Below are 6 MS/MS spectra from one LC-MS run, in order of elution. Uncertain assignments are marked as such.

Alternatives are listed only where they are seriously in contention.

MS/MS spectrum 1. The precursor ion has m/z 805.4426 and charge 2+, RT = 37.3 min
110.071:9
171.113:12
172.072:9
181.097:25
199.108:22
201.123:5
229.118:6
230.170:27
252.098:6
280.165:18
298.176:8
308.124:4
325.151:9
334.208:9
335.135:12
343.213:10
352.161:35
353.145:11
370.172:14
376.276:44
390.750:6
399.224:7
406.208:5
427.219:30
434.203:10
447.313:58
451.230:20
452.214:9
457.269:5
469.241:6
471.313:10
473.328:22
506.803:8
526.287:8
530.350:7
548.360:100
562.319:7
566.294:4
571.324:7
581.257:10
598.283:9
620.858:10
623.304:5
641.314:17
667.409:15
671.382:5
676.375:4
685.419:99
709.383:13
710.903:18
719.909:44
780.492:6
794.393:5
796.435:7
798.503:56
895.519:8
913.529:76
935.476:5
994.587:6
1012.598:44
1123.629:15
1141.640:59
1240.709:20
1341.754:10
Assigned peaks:
- y1 +K(tmt), 376.276
- y2 +A, 447.313
- y3 +T, 548.360
- y4 +H, 685.419
- y5 +L, 798.503
- y6 +D, 913.529
- y6^2+, 457.269
- y7 +V, 1012.598
- y7^2+, 506.803
- y8 +E, 1141.640
- y8^2+, 571.324
- y9 +V, 1240.709
- y9^2+, 620.858
- y10 +T, 1341.754
- y10^2+, 671.382
- y11^2+ +P, 719.909
- b2 +GN, 172.072
- b4 +PT, 370.172
- b5 +V, 469.241
- b6 +E, 598.283
- y3-H2O, 530.350
- y4-H2O, 667.409
- y5-H2O, 780.492
- y6-H2O, 895.519
- y7-H2O, 994.587
- y8-H2O, 1123.629
- y8-H2O^2+, 562.319
- y11-H2O^2+, 710.903
- b3-NH3, 252.098
- b4-H2O, 352.161
- b4-NH3, 353.145
- b5-H2O, 451.230
- b5-NH3, 452.214
- b6-NH3, 581.257
- prec-H2O^2+, 796.435
- PT-CO internal, 171.113
- PT-H2O internal, 181.097
- PT internal, 199.108
- TV internal, 201.123
- VE internal, 229.118
- PTV-H2O internal, 280.165
- PTV internal, 298.176
- PTVE internal, 427.219
- PTVEV internal, 526.287
- PTVEVD internal, 641.314
- imm. H, 110.071
- whole tag, 230.170
Sequences that fit:
  GNPTVEVDLHTAK(tmt) (confident)
Error: +2.0 ppm; Observed mass: 1608.871 Da

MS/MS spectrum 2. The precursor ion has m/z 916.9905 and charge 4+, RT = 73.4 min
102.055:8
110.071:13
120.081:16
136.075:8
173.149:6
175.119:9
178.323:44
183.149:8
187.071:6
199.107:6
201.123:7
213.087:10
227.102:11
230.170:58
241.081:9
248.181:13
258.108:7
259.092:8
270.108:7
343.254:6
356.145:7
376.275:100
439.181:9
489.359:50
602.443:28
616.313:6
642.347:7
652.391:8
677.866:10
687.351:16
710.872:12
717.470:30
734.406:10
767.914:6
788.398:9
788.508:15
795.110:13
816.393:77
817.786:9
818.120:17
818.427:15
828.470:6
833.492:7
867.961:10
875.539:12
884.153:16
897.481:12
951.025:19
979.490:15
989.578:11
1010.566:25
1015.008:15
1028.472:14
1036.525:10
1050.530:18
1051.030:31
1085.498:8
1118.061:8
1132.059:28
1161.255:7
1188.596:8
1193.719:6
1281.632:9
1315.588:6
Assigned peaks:
- y1 +K(tmt), 376.275
- y2 +L, 489.359
- y3 +L, 602.443
- y4 +D, 717.470
- y5 +A, 788.508
- y6 +S, 875.539
- y7 +N, 989.578
- b3 +(tmt)-EEQ, 616.313
- b4 +A, 687.351
- b5 +E, 816.393
- b7 +PD, 1028.472
- b8 +G, 1085.498
- b10 +TE, 1315.588
- b14^2+, 979.490
- b15^2+ +A, 1015.008
- b16^2+ +A, 1050.530
- b17^2+ +Y, 1132.059
- b18^2+ +L, 1188.596
- a5, 788.398
- AD internal, 187.071
- EP-CO internal, 199.107
- PD internal, 213.087
- EP internal, 227.102
- EQ internal, 258.108
- PDG internal, 270.108
- imm. E, 102.055
- imm. Y, 136.075
- whole tag, 230.170
- b16^2+ isotope, 1051.030
Sequences that fit:
  (tmt)-EEQAEPDGTEVADK(tmt)AAYLQGLNSADLLK(tmt) selected as M+2 (likely)
  (tmt)-EEQAEPDGTEVADK(tmt)AAYLQ(deam)GLNSADLLK(tmt) selected as M+1 (unlikely)
Deamidation and a 13C precursor both add about 1 Da.
Observed mass: 3663.933 Da (M+2 peak)

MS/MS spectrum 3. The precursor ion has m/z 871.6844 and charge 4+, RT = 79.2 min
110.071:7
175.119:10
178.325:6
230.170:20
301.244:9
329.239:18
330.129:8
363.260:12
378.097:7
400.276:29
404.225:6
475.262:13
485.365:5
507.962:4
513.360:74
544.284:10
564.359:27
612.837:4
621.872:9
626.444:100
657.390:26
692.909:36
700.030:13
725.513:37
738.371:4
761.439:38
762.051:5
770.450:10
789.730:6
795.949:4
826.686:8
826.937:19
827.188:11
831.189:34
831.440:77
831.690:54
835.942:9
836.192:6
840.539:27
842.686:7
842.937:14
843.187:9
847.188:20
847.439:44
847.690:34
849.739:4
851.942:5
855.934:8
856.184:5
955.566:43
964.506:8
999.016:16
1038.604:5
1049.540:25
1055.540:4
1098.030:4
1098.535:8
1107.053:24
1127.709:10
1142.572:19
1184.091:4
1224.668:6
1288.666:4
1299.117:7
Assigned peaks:
- y1 +R, 175.119
- y4 +GAT, 404.225
- y5 +A, 475.262
- y13^2+, 770.450
- b1 +(tmt)-V, 329.239
- b2 +A, 400.276
- b3 +I, 513.360
- b4 +L, 626.444
- b5 +V, 725.513
- b6 +D, 840.539
- b7 +D, 955.566
- y6-H2O, 544.284
- y9-H2O, 1127.709
- y9-H2O^2+, 564.359
- y10-H2O^2+, 621.872
- y11-H2O^2+, 657.390
- y12-H2O^2+, 692.909
- y13-H2O^2+, 761.439
- y14-H2O^2+, 835.942
- a1, 301.244
- a3, 485.365
- VDD internal, 330.129
- imm. H, 110.071
- whole tag, 230.170
Sequences that fit:
  (tmt)-VAILVDDMADTC(mmts)GTIC(mmts)HAADK(tmt)LLSAGATR selected as M+2 (probable)
Observed mass: 3482.708 Da (M+2 peak)

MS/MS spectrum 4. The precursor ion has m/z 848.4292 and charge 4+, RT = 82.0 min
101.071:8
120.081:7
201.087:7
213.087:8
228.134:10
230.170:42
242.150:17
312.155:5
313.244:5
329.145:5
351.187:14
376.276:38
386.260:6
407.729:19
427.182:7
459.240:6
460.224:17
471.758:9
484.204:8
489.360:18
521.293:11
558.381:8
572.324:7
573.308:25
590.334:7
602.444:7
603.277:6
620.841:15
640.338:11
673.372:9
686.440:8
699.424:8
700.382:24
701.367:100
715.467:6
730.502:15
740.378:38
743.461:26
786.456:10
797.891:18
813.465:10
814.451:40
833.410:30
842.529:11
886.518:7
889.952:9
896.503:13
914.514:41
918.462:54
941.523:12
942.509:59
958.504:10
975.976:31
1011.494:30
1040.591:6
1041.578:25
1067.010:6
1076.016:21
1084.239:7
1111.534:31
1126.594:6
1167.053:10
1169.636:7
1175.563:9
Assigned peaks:
- y1 +K(tmt), 376.276
- y2 +I, 489.360
- y3 +L, 602.444
- y4 +Q, 730.502
- y8^2+, 640.338
- y10^2+ +AE, 740.378
- y11^2+ +D, 797.891
- y12^2+ +A, 833.410
- y13^2+ +L, 889.952
- y14^2+ +G, 918.462
- y15^2+ +D, 975.976
- y16^2+ +A, 1011.494
- y17^2+ +E, 1076.016
- y18^2+ +A, 1111.534
- y19^2+ +Q, 1175.563
- b2 +(tmt)-N(deam)D, 460.224
- b3 +L, 573.308
- b4 +Q, 701.367
- b5 +L, 814.451
- b6 +Q, 942.509
- b7 +V, 1041.578
- b8 +Q, 1169.636
- y17-H2O^2+, 1067.010
- y19-NH3^2+, 1167.053
- a4, 673.372
- a5, 786.456
- a6, 914.514
- AE internal, 201.087
- QV internal, 228.134
- LQ internal, 242.150
- QAE internal, 329.145
- imm. Q, 101.071
- whole tag, 230.170
Sequences that fit:
  (tmt)-N(deam)DLQLQVQAEADGLADAEERC(mmts)DQLIK(tmt) (probable)
  (tmt)-NDLQ(deam)LQVQAEADGLADAEERC(mmts)DQLIK(tmt) (unlikely)
Too few site-determining ions to place the modification firmly.
Error: +0.8 ppm; Observed mass: 3389.688 Da

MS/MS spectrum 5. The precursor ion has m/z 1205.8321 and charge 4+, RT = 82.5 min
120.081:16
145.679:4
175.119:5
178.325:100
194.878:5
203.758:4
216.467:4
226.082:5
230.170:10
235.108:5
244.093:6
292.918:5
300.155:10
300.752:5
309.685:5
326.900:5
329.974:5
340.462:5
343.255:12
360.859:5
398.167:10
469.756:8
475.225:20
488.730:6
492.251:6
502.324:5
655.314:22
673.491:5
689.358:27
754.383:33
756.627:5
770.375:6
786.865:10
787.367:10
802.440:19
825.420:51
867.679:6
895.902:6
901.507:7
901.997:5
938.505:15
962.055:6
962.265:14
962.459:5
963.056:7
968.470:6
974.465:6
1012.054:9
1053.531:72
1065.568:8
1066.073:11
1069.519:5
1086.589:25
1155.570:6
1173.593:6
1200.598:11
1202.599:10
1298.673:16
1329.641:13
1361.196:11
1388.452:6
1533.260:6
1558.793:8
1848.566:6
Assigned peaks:
- y1 +R, 175.119
- y4 +GNE, 475.225
- y6 +TI, 689.358
- y7 +I, 802.440
- y8 +V, 901.507
- y10 +GQ, 1086.589
- y12 +PD, 1298.673
- b1 +(tmt)-L, 343.255
- b2 +C(mmts), 492.251
- b3 +Y, 655.314
- b4 +V, 754.383
- b5 +A, 825.420
- b6 +L, 938.505
- b7 +D, 1053.531
- b8 +F, 1200.598
- b9 +E, 1329.641
- y18-NH3^2+, 1155.570
- NE-H2O internal, 226.082
- NE internal, 244.093
- ALD internal, 300.155
- PDGQ internal, 398.167
- imm. F, 120.081
- whole tag, 230.170
Sequences that fit:
  (tmt)-LC(mmts)YVALDFEQEMATAASSSSLEK(tmt)GY(ph)ELPDGQVITIGNER selected as M+1 (unlikely)
  (tmt)-LC(mmts)YVALDFEQEMATAAS(ph)SSSLEK(tmt)GYELPDGQVITIGNER selected as M+1 (unlikely)
  (tmt)-LC(mmts)YVALDFEQEMATAASS(ph)SSLEK(tmt)GYELPDGQVITIGNER selected as M+1 (unlikely)
  (tmt)-LC(mmts)YVALDFEQEMATAASSS(ph)SLEK(tmt)GYELPDGQVITIGNER selected as M+1 (unlikely)
Too few site-determining ions to place the modification firmly.
Observed mass: 4819.299 Da (M+1 peak)

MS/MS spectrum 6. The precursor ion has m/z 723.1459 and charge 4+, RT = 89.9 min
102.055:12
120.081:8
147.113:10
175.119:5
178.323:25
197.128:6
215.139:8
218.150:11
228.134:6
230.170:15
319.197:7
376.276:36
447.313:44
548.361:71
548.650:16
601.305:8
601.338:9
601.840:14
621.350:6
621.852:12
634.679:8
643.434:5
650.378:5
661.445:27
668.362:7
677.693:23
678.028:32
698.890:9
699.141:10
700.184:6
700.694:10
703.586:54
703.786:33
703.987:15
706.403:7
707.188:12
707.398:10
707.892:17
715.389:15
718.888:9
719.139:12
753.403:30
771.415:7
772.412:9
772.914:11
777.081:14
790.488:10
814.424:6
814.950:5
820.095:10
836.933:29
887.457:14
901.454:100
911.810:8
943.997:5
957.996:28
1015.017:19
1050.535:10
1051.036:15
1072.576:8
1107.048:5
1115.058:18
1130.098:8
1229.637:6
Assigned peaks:
- y1 +K(tmt), 376.276
- y2 +A, 447.313
- y3 +T, 548.361
- y4 +L, 661.445
- y5 +E, 790.488
- b9^2+, 650.378
- b10^2+ +D, 707.892
- b11^2+ +E, 772.412
- b12^2+ +E, 836.933
- b13^2+ +E, 901.454
- b13^3+, 601.305
- b14^2+ +I, 957.996
- b15^2+ +N, 1015.017
- b16^2+ +A, 1050.535
- b16^3+, 700.694
- b17^2+ +E, 1115.058
- y4-H2O, 643.434
- b10-H2O^2+, 698.890
- prec-NH3^4+, 718.888
- LT-H2O internal, 197.128
- LT internal, 215.139
- IN internal, 228.134
- imm. E, 102.055
- whole tag, 230.170
- prec-NH3^4+ isotope, 719.139
- b11^2+ isotope, 772.914
- b16^2+ isotope, 1051.036
Sequences that fit:
  IK(tmt)ELTERAEDEEEINAELTAK(tmt) (confident)
Error: +5.5 ppm; Observed mass: 2888.554 Da

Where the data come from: Sample species: Mus musculus. The sample: strain: C57BL/6J; material: quadriceps muscle; extract: TiO2 phosphopeptide enrichment (acetyl-lysine flow-through); sex: male; mixed groups: young, aged, aged + Corylin, pooled reference. The digest was prepared with trypsin. Instrument of acquisition: Orbitrap Fusion Lumos.